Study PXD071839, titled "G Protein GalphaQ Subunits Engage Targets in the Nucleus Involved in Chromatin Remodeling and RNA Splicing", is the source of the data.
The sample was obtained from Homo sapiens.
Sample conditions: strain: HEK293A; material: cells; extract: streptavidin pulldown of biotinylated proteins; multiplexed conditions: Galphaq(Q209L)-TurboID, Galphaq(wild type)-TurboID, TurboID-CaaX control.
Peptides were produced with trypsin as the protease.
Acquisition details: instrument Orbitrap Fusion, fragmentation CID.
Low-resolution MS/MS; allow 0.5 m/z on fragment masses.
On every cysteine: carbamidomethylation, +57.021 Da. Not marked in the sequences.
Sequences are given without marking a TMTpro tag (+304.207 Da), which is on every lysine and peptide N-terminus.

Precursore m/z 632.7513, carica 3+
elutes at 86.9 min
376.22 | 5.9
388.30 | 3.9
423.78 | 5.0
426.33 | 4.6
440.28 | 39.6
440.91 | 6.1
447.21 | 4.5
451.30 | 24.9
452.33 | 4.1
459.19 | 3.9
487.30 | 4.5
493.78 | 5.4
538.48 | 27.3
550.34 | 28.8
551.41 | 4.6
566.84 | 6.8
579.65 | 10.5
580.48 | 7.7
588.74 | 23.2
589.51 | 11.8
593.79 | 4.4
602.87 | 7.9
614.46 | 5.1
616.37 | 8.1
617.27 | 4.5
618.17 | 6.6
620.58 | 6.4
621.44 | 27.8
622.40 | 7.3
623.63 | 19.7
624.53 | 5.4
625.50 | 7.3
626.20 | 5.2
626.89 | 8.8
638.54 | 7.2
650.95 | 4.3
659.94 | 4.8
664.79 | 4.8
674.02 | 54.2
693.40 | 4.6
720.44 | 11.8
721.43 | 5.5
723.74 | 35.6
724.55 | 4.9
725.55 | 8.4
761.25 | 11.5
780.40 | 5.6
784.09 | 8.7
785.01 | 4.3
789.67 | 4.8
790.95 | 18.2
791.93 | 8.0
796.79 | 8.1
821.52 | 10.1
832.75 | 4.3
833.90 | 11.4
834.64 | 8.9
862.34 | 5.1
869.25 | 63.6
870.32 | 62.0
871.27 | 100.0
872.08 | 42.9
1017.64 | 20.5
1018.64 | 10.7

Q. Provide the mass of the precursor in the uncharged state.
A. M = (m/z − 1.00728) × 3 = 1895.232 Da.

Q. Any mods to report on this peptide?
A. None to report.

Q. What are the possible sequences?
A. AAKPVTVAVK
Conf.: 0.99
Close rivals: none found

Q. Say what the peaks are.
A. b1 at 376.22, b3^2+ at 440.28, b2 at 447.21, y1 at 451.30, y1 M+1 at 452.33, b5^2+ at 538.48, y2 at 550.34, y2 M+1 at 551.41, b6^2+ at 588.74, y3 at 621.44, y3 M+1 at 622.40, prec-H2O^3+ at 626.89, b7^2+ at 638.54, b8^2+ at 674.02, y4 at 720.44, y4 M+1 at 721.43, b9^2+ at 723.74, y8^2+ at 725.55, y9^2+ at 761.25, y5 at 821.52, y7 at 1017.64, y7 M+1 at 1018.64

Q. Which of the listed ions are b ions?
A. b1, b2, b3, b5, b6, b7, b8 and b9.

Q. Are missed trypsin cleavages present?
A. Count: 0.